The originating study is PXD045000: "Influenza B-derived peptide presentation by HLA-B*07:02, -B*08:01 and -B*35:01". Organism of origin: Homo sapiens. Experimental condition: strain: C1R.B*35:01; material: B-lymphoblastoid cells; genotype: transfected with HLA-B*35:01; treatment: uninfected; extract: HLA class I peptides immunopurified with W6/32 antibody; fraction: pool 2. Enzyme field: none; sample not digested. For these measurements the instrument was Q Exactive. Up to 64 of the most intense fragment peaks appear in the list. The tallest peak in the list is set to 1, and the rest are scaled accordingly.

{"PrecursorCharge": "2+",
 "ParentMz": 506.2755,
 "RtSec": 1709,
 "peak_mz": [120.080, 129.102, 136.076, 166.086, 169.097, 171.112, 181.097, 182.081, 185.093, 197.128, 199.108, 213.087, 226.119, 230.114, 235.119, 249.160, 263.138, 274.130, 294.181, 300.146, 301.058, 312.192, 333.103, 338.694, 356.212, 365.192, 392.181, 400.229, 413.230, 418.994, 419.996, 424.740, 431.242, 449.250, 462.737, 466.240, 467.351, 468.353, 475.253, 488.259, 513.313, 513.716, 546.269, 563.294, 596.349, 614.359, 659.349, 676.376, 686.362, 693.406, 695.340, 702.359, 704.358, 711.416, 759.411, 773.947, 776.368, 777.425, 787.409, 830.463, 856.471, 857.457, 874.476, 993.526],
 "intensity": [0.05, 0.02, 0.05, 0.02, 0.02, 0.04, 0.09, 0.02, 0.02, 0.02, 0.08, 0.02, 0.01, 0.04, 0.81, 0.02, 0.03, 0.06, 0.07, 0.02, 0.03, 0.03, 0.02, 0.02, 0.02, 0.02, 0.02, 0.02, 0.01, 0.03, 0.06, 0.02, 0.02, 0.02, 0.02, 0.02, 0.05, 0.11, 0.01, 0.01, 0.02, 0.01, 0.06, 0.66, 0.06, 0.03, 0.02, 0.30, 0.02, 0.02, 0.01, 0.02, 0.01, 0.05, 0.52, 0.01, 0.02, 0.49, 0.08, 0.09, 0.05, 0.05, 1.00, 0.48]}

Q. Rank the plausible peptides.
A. HPTLPAGRY
Conf.: 0.99
Other possibilities: none found

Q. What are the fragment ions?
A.
- imm(Y), 136.076
- internal-PA, 169.097
- internal-PT-CO, 171.112
- internal-PT-H2O, 181.097
- y1, 182.081
- internal-PT, 199.108
- internal-PAG, 226.119
- b2, 235.119
- internal-PTL-H2O, 294.181
- internal-PTL, 312.192
- y6(2+), 338.694
- b4-H2O, 431.242
- b4, 449.250
- y4, 466.240
- y5-NH3, 546.269
- y5, 563.294
- y6-NH3, 659.349
- y6, 676.376
- y7-H2O, 759.411
- y7, 777.425
- b8, 830.463
- y8-H2O, 856.471
- y8-NH3, 857.457
- y8, 874.476

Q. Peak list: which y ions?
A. y1, y4, y5, y6, y7 and y8.

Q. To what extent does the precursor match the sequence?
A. The calculated m/z comes out at 506.2722, for an error of +6.6 ppm.